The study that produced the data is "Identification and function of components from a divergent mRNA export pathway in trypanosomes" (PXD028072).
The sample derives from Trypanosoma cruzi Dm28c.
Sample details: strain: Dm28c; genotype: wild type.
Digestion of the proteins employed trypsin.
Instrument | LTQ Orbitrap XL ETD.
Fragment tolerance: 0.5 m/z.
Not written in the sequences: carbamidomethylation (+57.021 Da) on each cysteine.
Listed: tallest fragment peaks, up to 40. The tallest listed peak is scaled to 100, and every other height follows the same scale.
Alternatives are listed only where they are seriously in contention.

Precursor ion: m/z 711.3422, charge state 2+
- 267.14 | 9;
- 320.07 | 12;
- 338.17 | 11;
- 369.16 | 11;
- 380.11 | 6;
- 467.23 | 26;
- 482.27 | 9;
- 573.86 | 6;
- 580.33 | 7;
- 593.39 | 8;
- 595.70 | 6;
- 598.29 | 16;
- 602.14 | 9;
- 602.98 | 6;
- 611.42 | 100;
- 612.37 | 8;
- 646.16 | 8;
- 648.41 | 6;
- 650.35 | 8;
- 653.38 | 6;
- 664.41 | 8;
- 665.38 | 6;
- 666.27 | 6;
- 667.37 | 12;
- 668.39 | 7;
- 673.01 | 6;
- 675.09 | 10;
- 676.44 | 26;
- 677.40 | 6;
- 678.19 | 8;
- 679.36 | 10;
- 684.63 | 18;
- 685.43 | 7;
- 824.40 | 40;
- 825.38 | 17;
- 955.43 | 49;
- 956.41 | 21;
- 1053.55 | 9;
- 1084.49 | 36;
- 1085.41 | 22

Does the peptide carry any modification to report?
Nope.

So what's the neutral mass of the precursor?
Result 1420.670 Da; calc: (m/z − 1.00728) × 2.

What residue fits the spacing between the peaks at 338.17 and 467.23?
With a residue mass of 129.04, glutamate (E) matches the gap of 129.06.

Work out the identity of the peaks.
y3 +GHR = 369.16; y4 +L = 482.27; y7 +NPM = 824.40; y8 +M = 955.43; y9 +E = 1084.49; y10++ +H = 611.42; b3 +SLH = 338.17; b4 +E = 467.23; b5 +M = 598.29; b9 = 1053.55; b3-H2O = 320.07; b5-H2O = 580.33; y7 13C = 825.38; y8 13C = 956.41; y9 13C = 1085.41

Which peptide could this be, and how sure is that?
1. SLHEMNPMLGHR [secure, 98%]

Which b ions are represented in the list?
b3, b4, b5 and b9.

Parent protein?
pyruvate, phosphate dikinase (TCDM_00696, V5BBD4), residues 680 to 691.

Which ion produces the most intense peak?
Peak at m/z 611.42, assigned y10++: the last 10 residues (HEMNPMLGHR), charge 2+.